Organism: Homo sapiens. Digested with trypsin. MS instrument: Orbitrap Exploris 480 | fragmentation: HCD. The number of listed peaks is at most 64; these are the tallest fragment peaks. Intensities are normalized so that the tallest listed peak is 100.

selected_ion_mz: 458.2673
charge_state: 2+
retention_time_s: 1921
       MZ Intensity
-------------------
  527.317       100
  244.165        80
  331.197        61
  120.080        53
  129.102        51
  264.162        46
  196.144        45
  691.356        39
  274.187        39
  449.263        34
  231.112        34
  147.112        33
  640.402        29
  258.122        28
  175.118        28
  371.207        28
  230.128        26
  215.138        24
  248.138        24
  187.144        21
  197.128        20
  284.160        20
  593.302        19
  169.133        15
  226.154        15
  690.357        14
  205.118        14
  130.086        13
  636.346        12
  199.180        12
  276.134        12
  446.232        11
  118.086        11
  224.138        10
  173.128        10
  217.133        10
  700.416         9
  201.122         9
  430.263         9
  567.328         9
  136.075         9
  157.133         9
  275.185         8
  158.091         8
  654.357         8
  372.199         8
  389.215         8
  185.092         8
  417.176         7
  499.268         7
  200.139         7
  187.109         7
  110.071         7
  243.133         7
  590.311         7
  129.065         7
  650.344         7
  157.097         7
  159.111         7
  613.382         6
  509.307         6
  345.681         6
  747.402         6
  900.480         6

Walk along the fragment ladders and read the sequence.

The precursor sits at m/z 458.2673 with charge 2+, so the neutral mass is 914.520 Da.

y ladder (C-terminus first), start = water + proton (19.018):
y1 147.112: +128.094 = K
y2 244.165: +97.053 = P
y3 331.197: +87.032 = S
y4 430.263: +99.066 = V
y5 527.317: +97.054 = P
y6 640.402: +113.085 = L/I
The gap from the last y ion to the whole peptide (MH+) is 275.13, which corresponds to a gap that may be F + Q, or K + M(+15.99) (this step gives no order)

b ladder (N-terminus first), start = proton (1.007):
b2 276.134: +275.127 = a gap that may be F + Q, or K + M(+15.99) (this step gives no order)
b3 389.215: +113.081 = L/I

So far the sequence reads (275.127 Da)LPVSPK, with masses in place of the unread parts. L is written for L/I.

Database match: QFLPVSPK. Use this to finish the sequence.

275.127 Da is QF, whose residues add up to 275.127.
Its calculated mass is 914.523 Da, and the precursor gives 914.520.

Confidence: confident
Peak annotations: 120.08: Imm-F, 129.10: y1-H2O, 130.09: y1-NH3, 147.11: y1, 157.10: internal-SP-CO, 159.11: internal-VS-CO, 169.13: internal-PV-CO, 185.09: internal-SP, 187.11: internal-VS, 197.13: internal-PV, 226.15: y2-H2O, 244.17: y2, 248.14: a2, 258.12: b2-H2O, 264.16: y5^2, 276.13: b2, 284.16: internal-PVS, 331.20: y3, 371.21: b3-H2O, 389.22: b3, 430.26: y4, 449.26: precursor-H2O^2, 509.31: y5-H2O, 527.32: y5, 567.33: b5-H2O, 640.40: y6, 654.36: b6-H2O